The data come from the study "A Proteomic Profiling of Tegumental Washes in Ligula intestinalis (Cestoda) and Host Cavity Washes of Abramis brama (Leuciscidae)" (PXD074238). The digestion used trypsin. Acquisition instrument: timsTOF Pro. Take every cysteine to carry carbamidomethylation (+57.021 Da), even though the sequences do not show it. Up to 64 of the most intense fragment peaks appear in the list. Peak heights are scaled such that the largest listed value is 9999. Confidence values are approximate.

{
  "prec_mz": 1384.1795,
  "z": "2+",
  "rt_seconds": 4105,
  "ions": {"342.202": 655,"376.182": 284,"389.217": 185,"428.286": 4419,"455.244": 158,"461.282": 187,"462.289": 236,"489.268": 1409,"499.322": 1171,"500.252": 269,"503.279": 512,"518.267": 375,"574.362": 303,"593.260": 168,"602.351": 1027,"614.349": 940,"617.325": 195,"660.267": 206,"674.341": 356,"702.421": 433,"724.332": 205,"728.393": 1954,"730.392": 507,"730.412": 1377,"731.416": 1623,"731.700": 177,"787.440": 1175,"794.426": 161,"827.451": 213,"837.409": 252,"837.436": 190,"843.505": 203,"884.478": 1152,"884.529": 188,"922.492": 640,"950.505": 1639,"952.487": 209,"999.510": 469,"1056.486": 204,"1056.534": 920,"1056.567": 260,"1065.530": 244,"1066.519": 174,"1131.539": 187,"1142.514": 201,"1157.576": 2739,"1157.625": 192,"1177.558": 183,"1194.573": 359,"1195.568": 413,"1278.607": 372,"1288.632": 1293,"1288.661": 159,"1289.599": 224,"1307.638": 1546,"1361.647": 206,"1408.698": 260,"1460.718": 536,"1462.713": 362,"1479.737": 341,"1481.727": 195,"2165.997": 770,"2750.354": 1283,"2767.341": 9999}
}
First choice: IVEFLQGYDEITAMTGDGVNDAPALK
Probability: 0.99
Other contenders: none in contention
Chemical formula: C122H191N29O42S | Precursor error: +0.8 ppm | Backbone bonds with an ion: 20 of 25 | Neutral mass: 2766.344 Da
What each peak is: 342.202 b3; 389.217 int(FLQ); 428.286 y4; 489.268 b4; 499.322 y5; 574.362 a5; 602.351 b5; 614.349 y6; 702.421 a6; 728.393 y7; 730.412 b6; 787.440 b7; 827.451 y8; 884.478 y9; 950.505 b8; 999.510 y10; 1056.534 y11; 1065.530 b9; 1131.539 y22-17^2; 1157.576 y12; 1177.558 b10-17; 1194.573 b10; 1195.568 b10 isotope; 1288.632 y13; 1307.638 b11; 1408.698 b12; 1460.718 y15; 1462.713 b13-17; 1479.737 b13; 2165.997 y21; 2767.341 parent